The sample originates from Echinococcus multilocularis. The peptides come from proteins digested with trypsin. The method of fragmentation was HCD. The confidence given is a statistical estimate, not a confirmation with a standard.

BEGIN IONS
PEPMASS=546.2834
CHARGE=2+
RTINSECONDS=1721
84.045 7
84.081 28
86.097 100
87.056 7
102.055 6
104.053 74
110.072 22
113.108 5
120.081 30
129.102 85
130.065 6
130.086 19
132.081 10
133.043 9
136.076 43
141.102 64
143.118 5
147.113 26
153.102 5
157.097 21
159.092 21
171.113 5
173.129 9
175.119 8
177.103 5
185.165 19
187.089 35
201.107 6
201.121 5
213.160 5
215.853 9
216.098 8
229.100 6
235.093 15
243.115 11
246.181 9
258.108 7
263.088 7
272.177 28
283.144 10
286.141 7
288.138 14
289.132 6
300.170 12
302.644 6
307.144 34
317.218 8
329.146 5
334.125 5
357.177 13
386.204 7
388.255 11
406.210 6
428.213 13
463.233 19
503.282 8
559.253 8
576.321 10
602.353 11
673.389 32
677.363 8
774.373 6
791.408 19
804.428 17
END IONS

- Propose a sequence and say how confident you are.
  * GVMMAVDAAVK | secure

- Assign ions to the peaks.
  129.102 is a2, 104.053 is immonium M, 673.389 is y7, 84.081 is immonium K-NH3, 147.113 is y1, 157.097 is b2, 130.086 is y1-NH3, 804.428 is y8, 288.138 is b3, 357.177 is int AVDA, 388.255 is y4, 602.353 is y6, 246.181 is y2, 503.282 is y5, 317.218 is y3, 286.141 is int AVD, 258.108 is int DAA, 334.125 is int MMA

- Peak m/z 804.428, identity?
  The peak at m/z 804.428 is the ion y8, which here means the last 8 residues (MAVDAAVK), charge 1+.

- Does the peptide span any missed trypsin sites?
  It has none.